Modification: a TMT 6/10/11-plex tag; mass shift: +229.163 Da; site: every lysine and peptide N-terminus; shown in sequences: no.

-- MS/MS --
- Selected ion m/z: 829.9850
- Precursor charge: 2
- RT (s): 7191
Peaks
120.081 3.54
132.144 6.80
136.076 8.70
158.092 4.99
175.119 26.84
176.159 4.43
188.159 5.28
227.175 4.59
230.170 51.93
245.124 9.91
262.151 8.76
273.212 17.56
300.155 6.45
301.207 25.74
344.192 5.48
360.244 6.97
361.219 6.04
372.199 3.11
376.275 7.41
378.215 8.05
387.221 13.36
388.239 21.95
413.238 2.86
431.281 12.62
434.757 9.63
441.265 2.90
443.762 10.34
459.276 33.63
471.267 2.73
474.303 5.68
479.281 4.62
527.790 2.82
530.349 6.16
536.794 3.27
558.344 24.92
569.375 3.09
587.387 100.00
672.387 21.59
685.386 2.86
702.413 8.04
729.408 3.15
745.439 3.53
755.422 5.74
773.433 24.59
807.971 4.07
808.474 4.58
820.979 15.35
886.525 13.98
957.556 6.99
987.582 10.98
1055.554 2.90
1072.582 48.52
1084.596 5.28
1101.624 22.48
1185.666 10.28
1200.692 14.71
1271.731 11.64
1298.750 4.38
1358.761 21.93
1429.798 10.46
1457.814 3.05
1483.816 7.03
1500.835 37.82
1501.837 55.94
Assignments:
158.09  y1-NH3+
175.12  y1+
227.18  internal LL
230.17  tag ion
245.12  y2-NH3+
262.15  y2+
273.21  a1+
300.16  internal LAD
301.21  b1+
344.19  y3-NH3+
360.24  a2+
361.22  y3+
388.24  b2+
413.24  internal LADL
431.28  a3+
441.27  b3-H2O+
459.28  b3+
474.30  y4+
530.35  a4+
558.34  b4+
569.38  y5-H2O+
587.39  y5+
672.39  b5+
685.39  y6-NH3+
702.41  y6+
745.44  a6+
755.42  b6-H2O+
773.43  b6+
820.98  precursor-H2O++
886.53  b7+
957.56  b8+
987.58  y9+
1055.55  b9-NH3+
1072.58  b9+
1084.60  y10-NH3+
1101.62  y10+
1185.67  b10+
1200.69  y11+
1271.73  y12+
1298.75  b11+
1358.76  y13+
Proposed peptides:
- ASAVNTLADLLVSR (firm, 99%)
Modifications: only the fixed ones; Mass error: -0.7 ppm; Bonds covered: 13 of 13; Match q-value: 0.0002; Protein: Delta-1-pyrroline-5-carboxylate synthase (P5CS, Q9VNW6); Residues: 371-384

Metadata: Source species: Drosophila melanogaster. Experimental condition: run type: fraction series; strain: w1118; material: thorax (skeletal muscle), male; mixed conditions: age 1 week and 8 weeks; fraction: 10. Cleaved with trypsin. Acquired on Orbitrap Fusion with HCD.